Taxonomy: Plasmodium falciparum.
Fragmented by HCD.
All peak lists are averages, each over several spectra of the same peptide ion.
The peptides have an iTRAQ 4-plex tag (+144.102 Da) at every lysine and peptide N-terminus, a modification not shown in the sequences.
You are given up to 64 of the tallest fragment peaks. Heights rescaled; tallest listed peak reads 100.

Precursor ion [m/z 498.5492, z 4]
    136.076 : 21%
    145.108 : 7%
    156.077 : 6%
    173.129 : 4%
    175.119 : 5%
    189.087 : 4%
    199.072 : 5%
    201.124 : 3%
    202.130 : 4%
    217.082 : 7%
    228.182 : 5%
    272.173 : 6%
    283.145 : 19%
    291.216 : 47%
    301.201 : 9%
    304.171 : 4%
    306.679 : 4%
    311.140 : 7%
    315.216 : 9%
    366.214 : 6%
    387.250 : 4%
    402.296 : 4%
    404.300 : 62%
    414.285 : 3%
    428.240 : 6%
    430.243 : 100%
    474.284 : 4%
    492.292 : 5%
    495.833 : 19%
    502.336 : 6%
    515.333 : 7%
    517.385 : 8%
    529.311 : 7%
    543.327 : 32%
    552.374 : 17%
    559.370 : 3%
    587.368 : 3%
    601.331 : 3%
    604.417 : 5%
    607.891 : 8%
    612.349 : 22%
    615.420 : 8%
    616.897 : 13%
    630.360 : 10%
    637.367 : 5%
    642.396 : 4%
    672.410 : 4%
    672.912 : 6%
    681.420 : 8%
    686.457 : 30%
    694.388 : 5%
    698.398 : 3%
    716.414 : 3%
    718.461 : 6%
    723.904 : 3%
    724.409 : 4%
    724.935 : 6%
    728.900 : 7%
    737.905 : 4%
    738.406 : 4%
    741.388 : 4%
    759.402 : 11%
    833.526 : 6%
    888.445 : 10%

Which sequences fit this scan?
1. GLDISEEIKNSLLK, probability 99%

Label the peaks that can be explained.
- whole tag, 145.11
- internal-IS-CO, 173.13
- internal-SE-CO, 189.09
- internal-SE-H2O, 199.07
- internal-IS, 201.12
- b1, 202.13
- internal-SE, 217.08
- y1, 291.22
- b2, 315.22
- internal-KN, 387.25
- y2, 404.30
- b3, 430.24
- internal-KNS, 474.28
- y6^2, 495.83
- a4, 515.33
- y3, 517.39
- b4, 543.33
- y7^2, 552.37
- internal-IKNS, 587.37
- y4, 604.42
- y8-H2O^2, 607.89
- b5-H2O, 612.35
- y8^2, 616.90
- b5, 630.36
- b9^2, 637.37
- y9-H2O^2, 672.41
- y9-H2O^2 M+1, 672.91
- y9^2, 681.42
- b10^2, 694.39
- y10-NH3^2, 716.41
- y5, 718.46
- y10^2, 724.94
- b11-H2O^2, 728.90
- b11^2, 737.91
- b11^2 M+1, 738.41
- b6-H2O, 741.39
- b6, 759.40
- b7, 888.45

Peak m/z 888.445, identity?
The ion b7 gives the peak at m/z 888.445; it corresponds to the first 7 residues (GLDISEE), charge 1+.

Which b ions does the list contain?
b1, b2, b3, b4, b5, b6, b7, b9, b10 and b11.